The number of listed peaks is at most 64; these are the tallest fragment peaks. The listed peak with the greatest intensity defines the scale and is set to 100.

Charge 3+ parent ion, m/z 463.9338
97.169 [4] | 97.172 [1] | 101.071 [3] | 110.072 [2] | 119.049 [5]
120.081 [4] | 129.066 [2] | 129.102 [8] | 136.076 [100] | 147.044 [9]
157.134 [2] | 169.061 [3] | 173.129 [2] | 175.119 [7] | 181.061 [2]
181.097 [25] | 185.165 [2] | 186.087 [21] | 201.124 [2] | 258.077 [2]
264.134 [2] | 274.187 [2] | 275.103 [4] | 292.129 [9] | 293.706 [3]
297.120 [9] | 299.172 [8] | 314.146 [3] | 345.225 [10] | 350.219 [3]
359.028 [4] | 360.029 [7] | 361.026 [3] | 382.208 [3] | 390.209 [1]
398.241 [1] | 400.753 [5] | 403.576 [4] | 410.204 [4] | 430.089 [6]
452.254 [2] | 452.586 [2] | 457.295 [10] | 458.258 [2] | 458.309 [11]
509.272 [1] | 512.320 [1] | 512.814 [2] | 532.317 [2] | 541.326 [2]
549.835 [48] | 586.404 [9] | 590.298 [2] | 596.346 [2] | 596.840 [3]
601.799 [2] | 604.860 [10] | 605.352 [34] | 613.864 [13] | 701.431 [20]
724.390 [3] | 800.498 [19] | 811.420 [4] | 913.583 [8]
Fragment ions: 136.076: Y immonium, 549.835: y10 2+, 605.352: y11-NH3 2+, 186.087: internal QG, 701.431: y6, 800.498: y7, 613.864: y11 2+, 458.309: y4, 604.860: y11-H2O 2+, 457.295: y8 2+, 345.225: y3, 586.404: y5, 292.129: b2, 299.172: internal GQI, 913.583: y8, 175.119: y1, 400.753: y7 2+, 275.103: b2-NH3, 101.071: Q immonium, 293.706: y5 2+, 314.146: internal QGQ, 541.326: y10-NH3 2+, 512.814: y9-NH3 2+, 274.187: y2, 264.134: a2, 458.258: precursor-NH3 3+, 590.298: b5, 512.320: y9-H2O 2+, 398.241: internal GQIV
Sequence: YQGQIVDKLAVR, probability 99%
Mods: none
Monoisotopic mass: 1388.7776 Da
Error: +1.4 ppm
Backbone bonds with an ion: 10 of 11
Source protein: N(Alpha)-acetyltransferase 15/16, isoform A (Naa15-16, Q9VWI2)
Species: Drosophila melanogaster
Order taken from the database: G3-Q4

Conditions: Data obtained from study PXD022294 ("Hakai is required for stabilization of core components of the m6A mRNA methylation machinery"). Sampled organism(s): Drosophila melanogaster. The sample: strain: S2R+; material: cells; genotype: control knockdown (lacZ dsRNA). The protein sample was treated with trypsin for digestion. These are HCD spectra acquired on Q Exactive Plus.